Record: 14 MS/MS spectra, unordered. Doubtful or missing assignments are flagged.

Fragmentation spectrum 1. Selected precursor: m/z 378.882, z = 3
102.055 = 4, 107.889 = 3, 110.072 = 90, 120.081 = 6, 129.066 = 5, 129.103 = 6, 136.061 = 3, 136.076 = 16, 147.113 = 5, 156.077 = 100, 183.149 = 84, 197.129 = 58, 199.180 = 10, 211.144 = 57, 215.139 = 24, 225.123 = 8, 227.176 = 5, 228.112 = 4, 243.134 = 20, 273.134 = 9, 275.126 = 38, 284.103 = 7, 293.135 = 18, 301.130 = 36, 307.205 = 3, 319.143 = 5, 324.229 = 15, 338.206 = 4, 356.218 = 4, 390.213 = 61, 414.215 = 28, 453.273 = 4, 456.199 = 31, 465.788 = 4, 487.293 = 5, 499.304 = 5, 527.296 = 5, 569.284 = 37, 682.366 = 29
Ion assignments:
mz,ion
156.077,y1 +H
293.135,y2 +H
456.199,y3 +Y
569.284,y4 +I
682.366,y5 +L
390.213,y6++ +P
243.134,b2 +EL
356.218,b3 +L
453.273,b4 +P
275.126,y2-H2O
225.123,b2-H2O
338.206,b3-H2O
102.055,a1
215.139,a2
183.149,int. LP-CO
199.180,int. LL-CO
211.144,int. LP
227.176,int. LL
273.134,int. YH-CO
301.130,int. YH
324.229,int. LLP
414.215,int. IYH
487.293,int. PLIY
527.296,int. LIYH
110.072,immonium H
136.076,immonium Y
Assignment: ELLPLIYHH (high, 99%)

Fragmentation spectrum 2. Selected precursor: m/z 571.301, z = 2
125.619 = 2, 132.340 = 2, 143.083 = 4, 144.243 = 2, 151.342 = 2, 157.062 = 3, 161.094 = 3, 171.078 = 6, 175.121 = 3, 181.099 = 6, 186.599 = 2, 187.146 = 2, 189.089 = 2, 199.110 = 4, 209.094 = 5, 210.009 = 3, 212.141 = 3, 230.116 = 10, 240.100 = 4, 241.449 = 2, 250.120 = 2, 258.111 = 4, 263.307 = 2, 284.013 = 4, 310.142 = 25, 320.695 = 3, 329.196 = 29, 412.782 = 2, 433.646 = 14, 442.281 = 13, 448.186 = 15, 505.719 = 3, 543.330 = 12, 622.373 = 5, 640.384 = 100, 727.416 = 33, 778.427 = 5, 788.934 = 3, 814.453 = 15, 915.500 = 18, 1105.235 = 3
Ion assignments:
mz,ion
175.121,y1 +R
329.196,y3 +GP
442.281,y4 +I
543.330,y5 +T
640.384,y6 +P
320.695,y6++
727.416,y7 +S
814.453,y8 +S
915.500,y9 +T
622.373,y6-H2O
209.094,b2-H2O
310.142,b3-H2O
199.110,a2
161.094,int. TS-CO
171.078,int. TS-H2O
189.089,int. TS
Assignment: EPTSSPTIGPR (high, 99%)

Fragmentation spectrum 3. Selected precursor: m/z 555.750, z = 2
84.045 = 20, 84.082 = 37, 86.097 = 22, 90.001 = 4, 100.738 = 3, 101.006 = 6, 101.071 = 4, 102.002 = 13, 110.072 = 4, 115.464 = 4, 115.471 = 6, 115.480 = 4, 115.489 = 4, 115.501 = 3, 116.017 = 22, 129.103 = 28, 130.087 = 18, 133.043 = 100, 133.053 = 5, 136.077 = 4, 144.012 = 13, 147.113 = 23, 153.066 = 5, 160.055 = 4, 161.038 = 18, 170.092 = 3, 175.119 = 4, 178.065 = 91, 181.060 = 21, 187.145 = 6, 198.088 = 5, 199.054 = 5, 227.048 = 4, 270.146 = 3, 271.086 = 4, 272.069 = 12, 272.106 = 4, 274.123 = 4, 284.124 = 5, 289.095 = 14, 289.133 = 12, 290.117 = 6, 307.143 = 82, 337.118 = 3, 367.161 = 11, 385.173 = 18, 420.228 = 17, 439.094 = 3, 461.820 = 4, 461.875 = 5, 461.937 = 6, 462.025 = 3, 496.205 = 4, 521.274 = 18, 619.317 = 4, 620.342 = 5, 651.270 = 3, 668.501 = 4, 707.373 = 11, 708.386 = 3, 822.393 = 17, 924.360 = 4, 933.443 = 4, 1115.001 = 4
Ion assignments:
mz,ion
147.113,y1 +K
307.143,y2 +C[+57.0215]
420.228,y3 +I
521.274,y4 +T
620.342,y5 +V
707.373,y6 +S
822.393,y7 +N[+0.9840]
289.095,b2 +C[+57.0215]Q
129.103,y1-H2O
130.087,y1-NH3
289.133,y2-H2O
290.117,y2-NH3
933.443,y8-NH3
271.086,b2-H2O
272.069,b2-NH3
133.043,a1
274.123,int. IC[+57.0215]
84.045,immonium Q-NH3
84.082,immonium K-NH3
86.097,immonium L/I
101.071,immonium Q
Assignment: C[+57.0215]QN[+0.9840]SVTIC[+57.0215]K (high, 99%)

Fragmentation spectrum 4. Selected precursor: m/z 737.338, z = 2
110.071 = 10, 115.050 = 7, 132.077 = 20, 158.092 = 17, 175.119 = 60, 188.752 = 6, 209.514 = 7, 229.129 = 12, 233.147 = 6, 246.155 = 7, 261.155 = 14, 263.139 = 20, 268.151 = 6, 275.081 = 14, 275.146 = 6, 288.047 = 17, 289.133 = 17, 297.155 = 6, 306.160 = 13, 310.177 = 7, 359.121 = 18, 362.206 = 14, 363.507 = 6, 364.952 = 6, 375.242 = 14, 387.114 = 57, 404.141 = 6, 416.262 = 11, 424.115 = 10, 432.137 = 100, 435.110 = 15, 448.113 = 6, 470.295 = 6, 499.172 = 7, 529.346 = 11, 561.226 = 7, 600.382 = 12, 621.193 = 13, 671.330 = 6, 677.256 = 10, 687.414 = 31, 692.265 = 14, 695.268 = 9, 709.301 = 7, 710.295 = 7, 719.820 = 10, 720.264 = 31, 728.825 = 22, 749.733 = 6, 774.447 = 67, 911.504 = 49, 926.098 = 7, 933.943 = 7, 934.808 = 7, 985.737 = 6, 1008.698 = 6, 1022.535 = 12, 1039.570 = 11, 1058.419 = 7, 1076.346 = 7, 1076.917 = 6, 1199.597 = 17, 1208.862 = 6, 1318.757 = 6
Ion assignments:
mz,ion
175.119,y1 +R
246.155,y2 +A
416.262,y4 +GL
529.346,y5 +L
600.382,y6 +A
687.414,y7 +S
774.447,y8 +S
911.504,y9 +H
1039.570,y10 +Q
1199.597,y11 +C[+57.0215]
275.081,b2 +NC[+57.0215]
435.110,b3 +C[+57.0215]
1058.419,b9
158.092,y1-NH3
229.129,y2-NH3
1022.535,y10-NH3
728.825,parent-NH3++
110.071,immonium H
Assignment: NC[+57.0215]C[+57.0215]QHSSALGLAR (high, 99%)

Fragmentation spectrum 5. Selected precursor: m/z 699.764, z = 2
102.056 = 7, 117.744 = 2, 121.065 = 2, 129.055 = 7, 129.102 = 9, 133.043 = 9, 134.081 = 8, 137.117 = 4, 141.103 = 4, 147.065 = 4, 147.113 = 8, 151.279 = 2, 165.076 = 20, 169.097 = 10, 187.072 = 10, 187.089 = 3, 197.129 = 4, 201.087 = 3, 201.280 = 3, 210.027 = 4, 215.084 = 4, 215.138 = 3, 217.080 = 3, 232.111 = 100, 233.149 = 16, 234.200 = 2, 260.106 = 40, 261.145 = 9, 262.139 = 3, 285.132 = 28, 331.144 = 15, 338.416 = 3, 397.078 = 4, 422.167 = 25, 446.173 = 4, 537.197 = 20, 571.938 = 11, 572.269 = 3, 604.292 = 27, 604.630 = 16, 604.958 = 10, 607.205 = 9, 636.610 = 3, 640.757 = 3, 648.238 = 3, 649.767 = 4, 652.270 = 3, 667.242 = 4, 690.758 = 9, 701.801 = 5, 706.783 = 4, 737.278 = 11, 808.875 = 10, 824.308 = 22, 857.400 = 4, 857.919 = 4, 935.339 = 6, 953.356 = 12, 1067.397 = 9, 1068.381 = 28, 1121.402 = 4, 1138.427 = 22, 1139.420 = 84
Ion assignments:
mz,ion
147.113,y1 +K
262.139,y2 +D
422.167,y3 +C[+57.0215]
537.197,y4 +N[+0.9840]
737.278,y6 +AE
824.308,y7 +S
953.356,y8 +E
1068.381,y9 +D
1139.420,y10 +A
260.106,b2 +C[+57.0215]V
331.144,b3 +A
446.173,b4 +D
129.102,y1-H2O
648.238,y5-H2O
935.339,y8-H2O
1121.402,y10-H2O
133.043,a1
232.111,a2
690.758,parent-H2O++
187.072,int. AD
201.087,int. AE
217.080,int. ES
102.056,immonium E
Assignment: C[+57.0215]VADESAEN[+0.9840]C[+57.0215]DK (high, 99%)

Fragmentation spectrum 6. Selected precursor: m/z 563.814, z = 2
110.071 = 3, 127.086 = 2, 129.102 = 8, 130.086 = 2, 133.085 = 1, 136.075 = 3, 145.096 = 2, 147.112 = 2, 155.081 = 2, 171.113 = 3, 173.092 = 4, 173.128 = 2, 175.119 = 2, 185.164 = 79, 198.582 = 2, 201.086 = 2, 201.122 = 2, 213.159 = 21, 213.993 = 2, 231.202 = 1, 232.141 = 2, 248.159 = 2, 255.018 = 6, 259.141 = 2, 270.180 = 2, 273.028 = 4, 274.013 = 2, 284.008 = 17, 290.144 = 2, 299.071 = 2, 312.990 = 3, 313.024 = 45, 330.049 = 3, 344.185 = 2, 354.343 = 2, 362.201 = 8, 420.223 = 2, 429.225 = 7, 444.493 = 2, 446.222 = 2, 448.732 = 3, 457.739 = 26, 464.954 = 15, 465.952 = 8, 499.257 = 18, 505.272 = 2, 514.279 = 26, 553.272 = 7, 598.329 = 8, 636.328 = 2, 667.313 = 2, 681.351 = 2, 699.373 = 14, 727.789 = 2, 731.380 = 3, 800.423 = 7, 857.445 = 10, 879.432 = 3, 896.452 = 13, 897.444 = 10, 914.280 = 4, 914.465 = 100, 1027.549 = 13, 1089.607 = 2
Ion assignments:
mz,ion
147.112,y1 +K
248.159,y2 +T
362.201,y3 +N
499.257,y4 +H
598.329,y5 +V
699.373,y6 +T
800.423,y7 +T
857.445,y8 +G
429.225,y8++
914.465,y9 +G
457.739,y9++
1027.549,y10 +L
514.279,y10++
213.159,b2 +VL
270.180,b3 +G
129.102,y1-H2O
130.086,y1-NH3
420.223,y8-H2O++
896.452,y9-H2O
897.444,y9-NH3
448.732,y9-H2O++
505.272,y10-H2O++
185.164,a2
171.113,int. LG
173.128,int. TV-CO
201.122,int. TV
110.071,immonium H
Assignment: VLGGTTVHNTK (high, 99%)

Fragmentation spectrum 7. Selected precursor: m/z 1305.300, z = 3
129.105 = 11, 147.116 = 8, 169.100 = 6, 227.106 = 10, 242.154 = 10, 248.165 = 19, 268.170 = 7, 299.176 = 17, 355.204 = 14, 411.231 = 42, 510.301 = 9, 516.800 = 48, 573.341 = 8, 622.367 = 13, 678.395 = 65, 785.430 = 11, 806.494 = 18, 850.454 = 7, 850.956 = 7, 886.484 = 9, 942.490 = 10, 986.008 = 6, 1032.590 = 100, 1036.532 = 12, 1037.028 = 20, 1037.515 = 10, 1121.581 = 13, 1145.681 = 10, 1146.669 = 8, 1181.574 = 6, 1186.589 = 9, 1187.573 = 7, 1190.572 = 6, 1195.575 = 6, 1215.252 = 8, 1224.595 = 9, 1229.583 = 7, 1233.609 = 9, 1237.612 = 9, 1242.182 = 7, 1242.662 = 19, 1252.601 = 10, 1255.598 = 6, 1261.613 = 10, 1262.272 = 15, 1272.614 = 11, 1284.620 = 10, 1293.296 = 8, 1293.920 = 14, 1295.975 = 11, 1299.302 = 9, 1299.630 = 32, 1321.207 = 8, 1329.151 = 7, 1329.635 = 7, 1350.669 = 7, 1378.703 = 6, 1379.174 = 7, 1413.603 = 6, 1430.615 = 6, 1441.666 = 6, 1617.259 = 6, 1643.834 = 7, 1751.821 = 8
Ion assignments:
mz,ion
147.116,y1 +K
248.165,y2 +T
411.231,y3 +Y
510.301,y4 +V
678.395,y6 +PA
806.494,y7 +K
1032.590,y9 +PE
516.800,y9++
1145.681,y10 +L
573.341,y10++
850.454,y15++
1321.207,y24++
129.105,y1-H2O
1299.302,parent-H2O+++
1299.630,parent-NH3+++
169.100,int. PA
227.106,int. PE
242.154,int. LQ
268.170,int. GPL
299.176,int. LQG
355.204,int. PEK
622.367,int. PEKPAV
850.956,y15++ iso1
Assignment: [+42.0106]-C[+57.0215]GGDSGGPLVC[+57.0215]NGVLQGITSWGPEPC[+57.0215]ALPEKPAVYTK (fairly high, 90%)

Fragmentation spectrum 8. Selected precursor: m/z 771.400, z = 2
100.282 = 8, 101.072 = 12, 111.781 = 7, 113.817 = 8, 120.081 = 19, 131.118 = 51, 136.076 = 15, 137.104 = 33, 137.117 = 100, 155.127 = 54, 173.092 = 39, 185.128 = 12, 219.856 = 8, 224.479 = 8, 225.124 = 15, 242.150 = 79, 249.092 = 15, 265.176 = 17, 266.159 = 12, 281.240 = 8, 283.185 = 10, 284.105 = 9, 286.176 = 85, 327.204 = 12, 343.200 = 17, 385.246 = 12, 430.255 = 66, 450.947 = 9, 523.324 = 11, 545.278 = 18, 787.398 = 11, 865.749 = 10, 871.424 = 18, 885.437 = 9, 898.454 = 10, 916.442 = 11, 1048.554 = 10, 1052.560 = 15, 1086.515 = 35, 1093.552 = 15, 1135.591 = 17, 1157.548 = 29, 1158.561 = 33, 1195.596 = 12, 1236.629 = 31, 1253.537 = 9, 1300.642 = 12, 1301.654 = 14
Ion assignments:
mz,ion
173.092,y2 +GP
286.176,y3 +L
343.200,y4 +G
101.072,immonium Q
Assignment: [+43.0058]-RNAAKSVVDQSGLGP (low, 60%) / none of these (low, 40%)

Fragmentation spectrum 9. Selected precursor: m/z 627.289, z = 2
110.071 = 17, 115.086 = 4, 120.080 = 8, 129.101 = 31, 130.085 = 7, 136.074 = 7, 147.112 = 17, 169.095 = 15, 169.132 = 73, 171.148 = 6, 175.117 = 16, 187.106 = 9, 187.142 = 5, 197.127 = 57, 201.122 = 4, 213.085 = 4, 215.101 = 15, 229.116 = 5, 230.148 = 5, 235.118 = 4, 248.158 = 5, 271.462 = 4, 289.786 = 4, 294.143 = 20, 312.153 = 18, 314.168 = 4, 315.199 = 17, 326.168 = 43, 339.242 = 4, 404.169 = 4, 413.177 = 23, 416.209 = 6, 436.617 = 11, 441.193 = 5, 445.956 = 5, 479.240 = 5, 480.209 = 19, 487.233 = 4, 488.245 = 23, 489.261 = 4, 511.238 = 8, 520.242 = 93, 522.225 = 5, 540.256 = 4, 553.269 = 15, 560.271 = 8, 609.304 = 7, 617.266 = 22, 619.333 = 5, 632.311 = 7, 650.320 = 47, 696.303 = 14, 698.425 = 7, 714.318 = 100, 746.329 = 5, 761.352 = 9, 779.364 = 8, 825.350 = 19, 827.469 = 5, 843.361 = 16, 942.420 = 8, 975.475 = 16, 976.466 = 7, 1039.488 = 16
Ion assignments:
mz,ion
147.112,y1 +K
294.143,y2 +M[+15.9949]
480.209,y4 +GE
617.266,y5 +H
714.318,y6 +P
843.361,y7 +E
942.420,y8 +V
1039.488,y9 +P
520.242,y9++
215.101,b2 +VD
312.153,b3 +P
540.256,b5 +VE
129.101,y1-H2O
130.085,y1-NH3
230.148,y2-CH4SO
416.209,y4-CH4SO
553.269,y5-CH4SO
650.320,y6-CH4SO
696.303,y6-H2O
779.364,y7-CH4SO
825.350,y7-H2O
413.177,y7-H2O++
975.475,y9-CH4SO
488.245,y9-CH4SO++
511.238,y9-H2O++
187.106,a2
169.132,int. PV-CO
197.127,int. PV
201.122,int. VE-CO
213.085,int. DP
229.116,int. VE
235.118,int. PH
326.168,int. PVE
441.193,int. DPVE
110.071,immonium H
Assignment: VDPVEPHGEM[+15.9949]K (high, 99%)

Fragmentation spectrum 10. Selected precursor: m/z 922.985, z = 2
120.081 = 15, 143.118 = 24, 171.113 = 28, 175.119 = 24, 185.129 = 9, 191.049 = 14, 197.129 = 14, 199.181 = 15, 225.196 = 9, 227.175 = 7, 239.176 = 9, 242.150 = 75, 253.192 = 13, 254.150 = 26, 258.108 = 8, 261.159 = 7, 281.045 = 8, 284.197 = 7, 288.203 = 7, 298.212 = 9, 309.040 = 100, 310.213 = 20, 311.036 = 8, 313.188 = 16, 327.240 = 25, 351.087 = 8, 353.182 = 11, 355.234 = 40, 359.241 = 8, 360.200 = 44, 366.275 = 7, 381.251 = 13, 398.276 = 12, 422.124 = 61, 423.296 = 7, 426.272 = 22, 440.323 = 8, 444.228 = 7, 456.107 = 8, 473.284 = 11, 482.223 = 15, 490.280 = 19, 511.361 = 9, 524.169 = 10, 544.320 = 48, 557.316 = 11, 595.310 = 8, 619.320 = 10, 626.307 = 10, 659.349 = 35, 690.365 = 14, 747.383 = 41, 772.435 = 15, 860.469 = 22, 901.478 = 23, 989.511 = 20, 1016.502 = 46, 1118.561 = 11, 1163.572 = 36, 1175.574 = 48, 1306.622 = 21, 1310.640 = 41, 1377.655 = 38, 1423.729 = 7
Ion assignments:
mz,ion
175.119,y1 +R
288.203,y2 +L
359.241,y3 +A
490.280,y4 +M
619.320,y5 +E
690.365,y6 +A
747.383,y7 +G
860.469,y8 +I
989.511,y9 +E
1118.561,y10 +E
1175.574,y11 +G
1306.622,y12 +M
1377.655,y13 +A
171.113,b2 +GI
242.150,b3 +A
355.234,b4 +L
143.118,a2
327.240,a4
258.108,int. GAE
298.212,int. IAL
Assignment: GIALIAMGEEIGAEMALR (high, 99%)

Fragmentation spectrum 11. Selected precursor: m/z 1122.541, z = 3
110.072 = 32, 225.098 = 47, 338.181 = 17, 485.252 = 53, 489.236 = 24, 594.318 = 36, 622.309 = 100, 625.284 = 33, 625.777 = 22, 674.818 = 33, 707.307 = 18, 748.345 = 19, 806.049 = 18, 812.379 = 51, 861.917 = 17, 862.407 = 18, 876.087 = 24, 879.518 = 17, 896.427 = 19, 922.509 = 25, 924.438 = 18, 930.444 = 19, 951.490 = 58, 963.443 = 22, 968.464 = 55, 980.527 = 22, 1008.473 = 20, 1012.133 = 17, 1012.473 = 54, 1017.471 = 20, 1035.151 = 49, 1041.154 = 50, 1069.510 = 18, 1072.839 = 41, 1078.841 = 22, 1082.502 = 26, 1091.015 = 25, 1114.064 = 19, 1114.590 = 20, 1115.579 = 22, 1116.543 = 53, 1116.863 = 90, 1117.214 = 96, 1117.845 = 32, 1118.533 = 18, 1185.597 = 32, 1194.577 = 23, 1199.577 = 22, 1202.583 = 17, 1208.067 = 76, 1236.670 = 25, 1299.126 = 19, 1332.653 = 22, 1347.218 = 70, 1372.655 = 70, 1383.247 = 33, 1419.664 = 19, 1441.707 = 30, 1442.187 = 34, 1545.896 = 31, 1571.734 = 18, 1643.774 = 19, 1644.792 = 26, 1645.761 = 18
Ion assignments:
mz,ion
951.490,y8
1185.597,y10 +PH
1332.653,y11 +F
1643.774,y14 +SHS
1372.655,y24++
225.098,b2 +HS
338.181,b3 +L
485.252,b4 +F
622.309,b5 +H
963.443,b8 +PED
625.284,b11++ +TGQ
674.818,b12++ +V
748.345,b13++ +F
812.379,b14++ +Q
861.917,b15++ +V
1017.471,b18++ +SHS
1091.015,b19++ +F
1208.067,b21++ +PH
1114.064,y19-H2O++
896.427,b16-H2O++
1008.473,b18-H2O++
1082.502,b19-NH3++
594.318,a5
1116.543,parent-H2O+++
1116.863,parent-NH3+++
489.236,int. PLYD
707.307,int. PLYDMS
110.072,immonium H
Assignment: HSLFHPEDTGQVFQVSHSFPHPLYDMSLL (fairly high, 90%)

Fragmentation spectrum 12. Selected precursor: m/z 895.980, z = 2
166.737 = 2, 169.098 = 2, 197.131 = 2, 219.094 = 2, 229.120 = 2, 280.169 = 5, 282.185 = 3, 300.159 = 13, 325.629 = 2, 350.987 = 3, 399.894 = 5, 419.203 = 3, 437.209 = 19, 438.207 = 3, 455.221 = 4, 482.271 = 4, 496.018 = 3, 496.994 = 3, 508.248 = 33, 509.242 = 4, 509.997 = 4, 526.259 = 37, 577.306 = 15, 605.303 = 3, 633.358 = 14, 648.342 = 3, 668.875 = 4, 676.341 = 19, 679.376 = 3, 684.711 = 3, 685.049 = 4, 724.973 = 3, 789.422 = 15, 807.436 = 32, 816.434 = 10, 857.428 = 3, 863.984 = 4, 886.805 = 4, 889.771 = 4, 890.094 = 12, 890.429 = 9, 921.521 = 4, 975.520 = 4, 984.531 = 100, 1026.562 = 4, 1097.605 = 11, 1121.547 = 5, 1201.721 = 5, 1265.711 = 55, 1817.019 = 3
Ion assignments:
mz,ion
577.306,y5
648.342,y6 +A
816.434,y8 +PA
984.531,y10 +PA
1097.605,y11 +L
1265.711,y13 +PA
633.358,y13++
668.875,y14++ +A
455.221,b4
526.259,b5 +A
807.436,b8 +PAL
975.520,b10 +PA
437.209,b4-H2O
508.248,b5-H2O
605.303,b6-H2O
676.341,b7-H2O
789.422,b8-H2O
863.984,parent-CH4SO++
169.098,int. AP
197.131,int. PV
229.120,int. VE
282.185,int. PAL
300.159,int. VEA
Assignment: EPVEAPALPAPAAPM[+15.9949]VSK (fairly high, 90%)

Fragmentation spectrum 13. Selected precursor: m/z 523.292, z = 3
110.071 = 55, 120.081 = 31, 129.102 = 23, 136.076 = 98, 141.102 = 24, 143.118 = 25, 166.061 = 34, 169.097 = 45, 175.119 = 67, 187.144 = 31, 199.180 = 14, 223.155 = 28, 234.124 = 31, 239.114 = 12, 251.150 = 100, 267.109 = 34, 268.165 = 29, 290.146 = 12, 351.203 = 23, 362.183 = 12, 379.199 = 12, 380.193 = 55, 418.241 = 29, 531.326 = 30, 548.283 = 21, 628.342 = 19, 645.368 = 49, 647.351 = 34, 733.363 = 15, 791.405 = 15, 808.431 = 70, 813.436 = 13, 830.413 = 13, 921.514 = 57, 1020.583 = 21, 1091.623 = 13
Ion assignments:
mz,ion
175.119,y1 +R
290.146,y2 +D
418.241,y3 +K
531.326,y4 +L
645.368,y5 +N
808.431,y6 +Y
921.514,y7 +L
1020.583,y8 +V
1091.623,y9 +A
251.150,b2 +LH
380.193,b3 +E
548.283,b5 +PA
647.351,b6 +V
628.342,y5-NH3
791.405,y6-NH3
362.183,b3-H2O
223.155,a2
141.102,int. PA-CO
169.097,int. PA
239.114,int. HE-CO
267.109,int. HE
268.165,int. PAV
110.071,immonium H
136.076,immonium Y
Assignment: LHEPAVLYNLKDR (high, 99%)

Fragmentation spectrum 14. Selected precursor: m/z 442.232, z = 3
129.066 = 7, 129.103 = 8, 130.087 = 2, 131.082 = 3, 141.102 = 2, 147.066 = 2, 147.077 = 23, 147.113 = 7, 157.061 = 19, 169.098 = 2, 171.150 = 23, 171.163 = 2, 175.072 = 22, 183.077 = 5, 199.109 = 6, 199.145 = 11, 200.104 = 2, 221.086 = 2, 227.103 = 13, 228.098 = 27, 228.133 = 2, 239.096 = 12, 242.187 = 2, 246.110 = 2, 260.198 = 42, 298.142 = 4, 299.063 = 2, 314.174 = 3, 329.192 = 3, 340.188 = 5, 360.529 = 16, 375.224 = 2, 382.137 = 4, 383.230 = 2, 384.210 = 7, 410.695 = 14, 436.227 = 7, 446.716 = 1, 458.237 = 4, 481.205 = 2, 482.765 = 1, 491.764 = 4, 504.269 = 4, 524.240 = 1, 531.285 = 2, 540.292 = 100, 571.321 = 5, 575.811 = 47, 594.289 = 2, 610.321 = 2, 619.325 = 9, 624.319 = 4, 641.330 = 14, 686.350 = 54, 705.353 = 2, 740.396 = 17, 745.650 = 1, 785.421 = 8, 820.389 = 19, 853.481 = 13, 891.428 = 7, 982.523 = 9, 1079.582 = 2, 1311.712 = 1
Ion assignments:
mz,ion
147.113,y1 +K
260.198,y2 +L
375.224,y3 +D
504.269,y4 +E
641.330,y5 +H
740.396,y6 +V
853.481,y7 +I
982.523,y8 +E
491.764,y8++
1079.582,y9 +P
540.292,y9++
360.529,y9+++
575.811,y10++ +A
384.210,y10+++
619.325,y11++ +S
175.072,b2 +SS
246.110,b3 +A
129.103,y1-H2O
130.087,y1-NH3
242.187,y2-H2O
482.765,y8-H2O++
531.285,y9-H2O++
610.321,y11-H2O++
157.061,b2-H2O
228.098,b3-H2O
524.240,b10-H2O++
147.077,a2
436.227,parent-H2O+++
141.102,int. AP-CO
169.098,int. AP
199.109,int. PE-CO
227.103,int. PE
298.142,int. APE
340.188,int. PEI
382.137,int. HED
481.205,int. VHED
Assignment: SSAPEIVHEDLK (high, 99%)

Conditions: The sample originates from Homo sapiens. These are HCD spectra.